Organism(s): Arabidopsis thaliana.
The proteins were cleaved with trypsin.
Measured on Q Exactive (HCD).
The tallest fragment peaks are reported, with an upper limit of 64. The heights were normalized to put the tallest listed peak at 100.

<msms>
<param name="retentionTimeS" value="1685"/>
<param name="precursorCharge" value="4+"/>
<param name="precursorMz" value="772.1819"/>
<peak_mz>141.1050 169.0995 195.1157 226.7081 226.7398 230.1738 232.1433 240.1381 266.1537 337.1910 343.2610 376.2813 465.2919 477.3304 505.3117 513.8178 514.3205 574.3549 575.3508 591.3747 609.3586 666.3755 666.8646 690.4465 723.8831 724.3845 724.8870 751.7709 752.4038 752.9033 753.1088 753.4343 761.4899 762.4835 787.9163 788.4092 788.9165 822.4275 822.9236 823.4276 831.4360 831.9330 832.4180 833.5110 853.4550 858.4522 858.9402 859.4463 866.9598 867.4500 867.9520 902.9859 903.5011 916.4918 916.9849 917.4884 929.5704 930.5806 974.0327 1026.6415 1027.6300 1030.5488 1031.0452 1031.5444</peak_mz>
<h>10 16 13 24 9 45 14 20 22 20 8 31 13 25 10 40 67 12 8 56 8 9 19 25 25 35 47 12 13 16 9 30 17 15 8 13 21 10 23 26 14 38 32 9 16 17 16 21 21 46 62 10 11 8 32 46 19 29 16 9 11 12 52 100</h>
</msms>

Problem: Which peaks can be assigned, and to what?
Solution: 376.28 -> y1 +K(tmt) | 477.33 -> y2 +T | 591.37 -> y3 +N | 690.45 -> y4 +V | 761.49 -> y5 +A | 929.57 -> y7 +PA | 465.29 -> y7^2 | 1026.64 -> y8 +P | 513.82 -> y8^2 | 343.26 -> b1 +(tmt)-L | 859.45 -> b5 | 666.38 -> b7^2 +K(tmt)D | 723.88 -> b8^2 +D | 752.40 -> b9^2 +G | 787.92 -> b10^2 +A | 831.44 -> b11^2 +S | 866.96 -> b12^2 +A | 916.49 -> b13^2 +V | 1030.55 -> b15^2 +LD | 574.35 -> y3-NH3 | 505.31 -> y8-NH3^2 | 822.43 -> b11-H2O^2 | 822.92 -> b11-NH3^2 | 858.45 -> b12-NH3^2 | 240.14 -> PAA internal | 266.15 -> PPA internal | 337.19 -> PPAA internal | 230.17 -> whole tag | 575.35 -> y3-NH3 isotope | 724.38 -> b8^2 isotope | 724.89 -> b8^2 2nd isotope | 752.90 -> b9^2 isotope | 762.48 -> y5 isotope | 788.41 -> b10^2 isotope | 788.92 -> b10^2 2nd isotope | 823.43 -> b11-NH3^2 isotope | 858.94 -> b12-NH3^2 isotope | 1027.63 -> y8 isotope

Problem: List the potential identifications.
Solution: (tmt)-LEEEEK(tmt)DDGASAVLDPPAAVNTK(tmt) (very strong, 99%)

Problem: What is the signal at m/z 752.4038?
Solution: The peak at m/z 752.4038 is b9^2: the first 9 residues (LEEEEKDDG), charge 2+.